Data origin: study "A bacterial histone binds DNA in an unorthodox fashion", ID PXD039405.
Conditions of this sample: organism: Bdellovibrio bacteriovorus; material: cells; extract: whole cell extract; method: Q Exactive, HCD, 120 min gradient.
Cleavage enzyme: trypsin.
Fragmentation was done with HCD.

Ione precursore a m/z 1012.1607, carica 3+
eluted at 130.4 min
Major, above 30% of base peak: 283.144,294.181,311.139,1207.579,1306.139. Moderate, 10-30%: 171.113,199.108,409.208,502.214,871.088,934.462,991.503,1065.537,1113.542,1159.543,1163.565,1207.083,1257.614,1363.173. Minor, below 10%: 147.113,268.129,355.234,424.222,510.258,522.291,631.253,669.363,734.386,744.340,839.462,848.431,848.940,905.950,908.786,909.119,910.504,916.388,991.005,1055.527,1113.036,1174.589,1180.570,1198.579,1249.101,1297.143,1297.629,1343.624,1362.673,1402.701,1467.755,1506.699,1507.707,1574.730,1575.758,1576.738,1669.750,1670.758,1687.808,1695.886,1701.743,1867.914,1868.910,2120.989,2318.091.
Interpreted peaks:
m/z 147.113: y1
m/z 171.113: internal-LG
m/z 199.108: internal-PT
m/z 283.144: a2
m/z 294.181: y2
m/z 311.139: b2
m/z 409.208: y3
m/z 424.222: b3
m/z 502.214: internal-PTSTD
m/z 522.291: y4
m/z 631.253: internal-PTSTDE
m/z 669.363: y5
m/z 734.386: y13^2
m/z 839.462: y7
m/z 848.431: y15^2
m/z 848.940: y15^2 M+1
m/z 871.088: y24^3
m/z 905.950: y16^2
m/z 908.786: y25^3
m/z 909.119: y25^3 M+1
m/z 910.504: y8
m/z 934.462: y17^2
m/z 991.005: y18^2
m/z 991.503: y18^2 M+1
m/z 1055.527: y19^2
m/z 1113.036: y20^2
m/z 1113.542: y20^2 M+1
m/z 1163.565: y21^2
m/z 1198.579: y22-NH3^2
m/z 1207.083: y22^2
m/z 1207.579: y22^2 M+1
m/z 1249.101: y23-NH3^2
m/z 1257.614: y23^2
m/z 1297.629: y24-NH3^2
m/z 1306.139: y24^2
m/z 1362.673: y25^2
m/z 1363.173: y25^2 M+1
m/z 1467.755: y13
m/z 1695.886: y15
m/z 1867.914: y17
m/z 1868.910: y17 M+1
Candidate peptides:
1) YFLPTSTDELGDVEGNRTEAGLFIDFK (confident)
Elemental formula: C137H204N32O46
Monoisotopic mass: 3033.4607 Da
Error: -0.2 ppm
Source protein: Uncharacterized protein (Bd1104, Q6MNX3)
Taxon: Bdellovibrio bacteriovorus